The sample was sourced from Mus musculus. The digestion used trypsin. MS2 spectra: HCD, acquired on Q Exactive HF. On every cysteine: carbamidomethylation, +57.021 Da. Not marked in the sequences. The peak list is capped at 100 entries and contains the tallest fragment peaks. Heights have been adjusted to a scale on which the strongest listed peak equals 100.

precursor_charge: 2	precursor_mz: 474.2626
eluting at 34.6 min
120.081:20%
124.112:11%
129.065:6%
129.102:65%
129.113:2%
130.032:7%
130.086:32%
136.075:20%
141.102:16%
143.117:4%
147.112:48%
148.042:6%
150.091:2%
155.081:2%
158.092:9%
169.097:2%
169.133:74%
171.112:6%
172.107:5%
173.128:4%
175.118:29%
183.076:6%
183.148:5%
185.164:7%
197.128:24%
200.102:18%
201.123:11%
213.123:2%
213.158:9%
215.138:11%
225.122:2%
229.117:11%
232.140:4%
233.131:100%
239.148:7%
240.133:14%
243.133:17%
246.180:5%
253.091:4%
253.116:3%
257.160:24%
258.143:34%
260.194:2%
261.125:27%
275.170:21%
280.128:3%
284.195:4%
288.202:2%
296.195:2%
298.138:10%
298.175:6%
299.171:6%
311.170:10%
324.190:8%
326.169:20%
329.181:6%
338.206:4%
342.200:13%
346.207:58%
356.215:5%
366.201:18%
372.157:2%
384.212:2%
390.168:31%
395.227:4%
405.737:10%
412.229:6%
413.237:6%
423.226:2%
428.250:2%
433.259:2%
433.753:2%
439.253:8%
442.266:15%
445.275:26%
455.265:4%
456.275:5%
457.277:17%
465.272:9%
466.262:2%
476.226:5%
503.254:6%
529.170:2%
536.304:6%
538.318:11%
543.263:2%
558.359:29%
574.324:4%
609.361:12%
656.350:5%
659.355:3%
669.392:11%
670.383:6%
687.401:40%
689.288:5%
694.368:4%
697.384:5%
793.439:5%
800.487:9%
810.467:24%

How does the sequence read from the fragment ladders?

Neutral mass 946.511 Da (precursor m/z 474.2626, 2+).

y series, C-terminal end first, starting from the mass of water plus a proton (19.018):
y1 147.112: +128.094 = K
y2 275.170: +128.058 = Q
y3 346.207: +71.037 = A
y4 445.275: +99.068 = V
y5 558.359: +113.084 = L/I
y6 687.401: +129.042 = E
y7 800.487: +113.086 = L/I
Whole peptide (MH+) minus the last y ion: 147.03 = M(+15.99)

b ladder, starting at 1.007 for a proton, read from the N-terminus:
b2 261.125: +260.118 = possibly L/I + M(+15.99), or P + Y (order not shown)
b3 390.168: +129.043 = E
b4 503.254: +113.086 = L/I

Match: M[+15.9949]LELVAQK, calculated mass 946.516 Da. The steps do not tell L from I, so the letters chosen there are not shown by the ladders.

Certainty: 99%
Peak labels: {"y1": 147.112, "y2": 275.170, "y3": 346.207, "y4": 445.275, "y5": 558.359, "y6": 687.401, "y7": 800.487, "b2": 261.125, "b3": 390.168, "b4": 503.254, "y1-H2O": 129.102, "y1-NH3": 130.086, "y2-H2O": 257.160, "y2-NH3": 258.143, "y3-NH3": 329.181, "y4-NH3": 428.250, "y6-H2O": 669.392, "b2-CH4SO": 197.128, "b3-CH4SO": 326.169, "b3-H2O": 372.157, "b4-CH4SO": 439.253, "b5-CH4SO": 538.318, "b6-CH4SO": 609.361, "a2": 233.131, "parent-CH4SO++": 442.266, "internal-LVA": 284.195, "internal-VAQ": 299.171, "internal-ELV-H2O": 324.190, "internal-LEL-H2O": 338.206, "internal-ELV": 342.200, "internal-LEL": 356.215, "internal-ELVA": 413.237}